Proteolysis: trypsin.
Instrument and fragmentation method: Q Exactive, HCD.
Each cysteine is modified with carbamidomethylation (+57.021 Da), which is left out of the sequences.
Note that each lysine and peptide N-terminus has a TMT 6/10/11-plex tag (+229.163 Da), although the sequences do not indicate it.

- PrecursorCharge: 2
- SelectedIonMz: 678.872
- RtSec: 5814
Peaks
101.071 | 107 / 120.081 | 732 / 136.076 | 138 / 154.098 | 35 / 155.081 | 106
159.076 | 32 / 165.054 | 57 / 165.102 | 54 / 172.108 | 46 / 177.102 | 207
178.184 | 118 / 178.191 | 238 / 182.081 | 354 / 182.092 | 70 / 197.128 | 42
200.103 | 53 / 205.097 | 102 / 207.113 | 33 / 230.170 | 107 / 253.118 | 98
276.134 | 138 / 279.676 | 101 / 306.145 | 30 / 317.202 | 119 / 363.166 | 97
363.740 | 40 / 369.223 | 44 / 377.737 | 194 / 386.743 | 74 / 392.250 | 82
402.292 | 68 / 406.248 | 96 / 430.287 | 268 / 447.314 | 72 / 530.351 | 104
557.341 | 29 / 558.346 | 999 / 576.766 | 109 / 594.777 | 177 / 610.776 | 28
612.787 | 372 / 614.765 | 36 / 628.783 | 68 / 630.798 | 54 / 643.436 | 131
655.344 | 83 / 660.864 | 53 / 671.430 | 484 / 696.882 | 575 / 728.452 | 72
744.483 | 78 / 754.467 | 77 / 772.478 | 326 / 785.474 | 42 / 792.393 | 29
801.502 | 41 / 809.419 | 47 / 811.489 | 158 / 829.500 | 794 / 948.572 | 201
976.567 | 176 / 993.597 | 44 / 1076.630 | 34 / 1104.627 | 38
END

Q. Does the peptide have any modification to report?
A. Modifications to report: none.

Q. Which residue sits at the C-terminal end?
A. Y (tyrosine).

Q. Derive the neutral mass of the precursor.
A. (m/z − 1.00728) × 2 = 1355.729 Da.

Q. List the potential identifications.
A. SLQLTGFQAY
Estimated confidence: firm

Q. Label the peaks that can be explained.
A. 101.07 -> imm. Q, 120.08 -> imm. F, 136.08 -> imm. Y, 159.08 -> internal-TG, 172.11 -> internal-QA-CO, 177.10 -> internal-GF-CO, 182.08 -> y_1+, 200.10 -> internal-QA, 205.10 -> internal-GF, 230.17 -> whole tag, 253.12 -> y_2+, 276.13 -> internal-FQ, 306.15 -> internal-TGF, 317.20 -> b_1+, 363.17 -> y_3-H2O+, 402.29 -> a_2+, 430.29 -> b_2+, 530.35 -> a_3+, 558.35 -> b_3+, 643.44 -> a_4+, 671.43 -> b_4+, 744.48 -> a_5+, 754.47 -> b_5-H2O+, 772.48 -> b_5+, 801.50 -> a_6+, 811.49 -> b_6-H2O+, 829.50 -> b_6+, 948.57 -> a_7+, 976.57 -> b_7+, 1076.63 -> a_8+, 1104.63 -> b_8+

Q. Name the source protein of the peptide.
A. Vacuolar protein sorting-associated protein 11 homolog (VPS11, Q9H270), residues 74 to 83.

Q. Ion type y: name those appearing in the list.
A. y1 and y2.

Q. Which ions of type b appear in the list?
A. b1, b2, b3, b4, b5, b6, b7 and b8.